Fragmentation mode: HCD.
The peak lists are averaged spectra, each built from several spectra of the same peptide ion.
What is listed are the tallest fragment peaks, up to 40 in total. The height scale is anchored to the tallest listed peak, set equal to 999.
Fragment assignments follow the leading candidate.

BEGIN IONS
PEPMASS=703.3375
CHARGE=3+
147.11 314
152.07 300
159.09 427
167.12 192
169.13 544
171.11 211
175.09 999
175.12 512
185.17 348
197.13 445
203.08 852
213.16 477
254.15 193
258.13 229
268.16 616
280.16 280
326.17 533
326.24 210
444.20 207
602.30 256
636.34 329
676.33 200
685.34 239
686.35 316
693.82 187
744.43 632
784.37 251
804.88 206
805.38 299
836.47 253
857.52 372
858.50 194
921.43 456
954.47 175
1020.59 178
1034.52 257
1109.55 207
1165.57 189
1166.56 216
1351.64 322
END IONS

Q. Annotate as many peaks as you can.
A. 147.11 [y1]; 326.17 [y2]; 784.37 [y6]; 921.43 [y7]; 1034.52 [y8]; 1165.57 [y9]; 1351.64 [y10]; 676.33 [y10^2]; 804.88 [y12^2]; 602.30 [y14^3]; 203.08 [b2]; 175.09 [a2]; 268.16 [int PVA]; 444.20 [int AWW]; 159.09 [W immonium]; 805.38 [y12^2 isotope]; 1166.56 [y9 isotope]

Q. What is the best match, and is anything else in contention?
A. AMTPVAWWMLHEETVY(+15.99)K
ID confidence: 0.99